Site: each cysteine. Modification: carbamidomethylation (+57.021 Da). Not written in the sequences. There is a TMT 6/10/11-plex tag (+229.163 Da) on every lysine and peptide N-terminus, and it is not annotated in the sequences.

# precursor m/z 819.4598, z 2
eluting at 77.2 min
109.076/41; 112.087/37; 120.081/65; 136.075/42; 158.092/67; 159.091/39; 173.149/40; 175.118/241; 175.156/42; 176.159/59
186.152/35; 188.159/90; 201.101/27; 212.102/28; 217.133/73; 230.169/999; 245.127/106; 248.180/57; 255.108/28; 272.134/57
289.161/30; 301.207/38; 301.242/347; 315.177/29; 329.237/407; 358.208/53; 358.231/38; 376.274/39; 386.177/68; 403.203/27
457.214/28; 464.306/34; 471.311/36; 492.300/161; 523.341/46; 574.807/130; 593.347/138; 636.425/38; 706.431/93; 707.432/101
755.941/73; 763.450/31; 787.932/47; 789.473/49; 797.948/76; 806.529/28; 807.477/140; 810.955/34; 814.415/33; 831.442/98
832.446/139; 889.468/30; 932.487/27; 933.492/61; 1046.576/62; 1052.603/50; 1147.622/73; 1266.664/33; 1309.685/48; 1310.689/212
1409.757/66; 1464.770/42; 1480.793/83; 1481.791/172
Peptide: VYTLTPFLANNR
Probability: 99%
Runners-up: none in contention
Modified residues: only the fixed ones; Chemical formula: C73[13C]4H121N18[15N]O20; Theoretical neutral mass: 1636.9140 Da; Precursor mass error: -5.5 ppm; Intensity explained: 58%; Measured neutral mass: 1636.905 Da; Residues whose order the peaks leave open: P6-A9
Matched peaks:
cleaved tag	230.169
b1	329.237
a1	301.242
y1	175.118
b2	492.300
b5	807.477
b3	593.347
y7	831.442
b4	706.431
y3-NH3	386.177
y1-NH3	158.092
Imm-F	120.081
y2-NH3	272.134
int. PFL	358.208
b5-H2O	789.473
y11	1309.685
Imm-Y	136.075
Imm-R-NH3	112.087
a2	464.306
p-NH3 2+	810.955
y7-NH3	814.415
y2	289.161
y4-NH3	457.214
y3	403.203
y8	932.487

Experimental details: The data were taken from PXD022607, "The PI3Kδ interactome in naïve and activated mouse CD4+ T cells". The sample comes from Mus musculus. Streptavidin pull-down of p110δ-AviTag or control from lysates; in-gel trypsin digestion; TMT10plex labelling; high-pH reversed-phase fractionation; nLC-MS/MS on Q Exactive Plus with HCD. Experimental condition: material: CD4+ T cell blasts; extract: streptavidin affinity purification; mixed: p110δ-AviTag vs control pull-down, unstimulated vs TCR-stimulated. Proteolysis was carried out with trypsin. Peptides were fragmented with HCD and the spectra were recorded on Q Exactive Plus.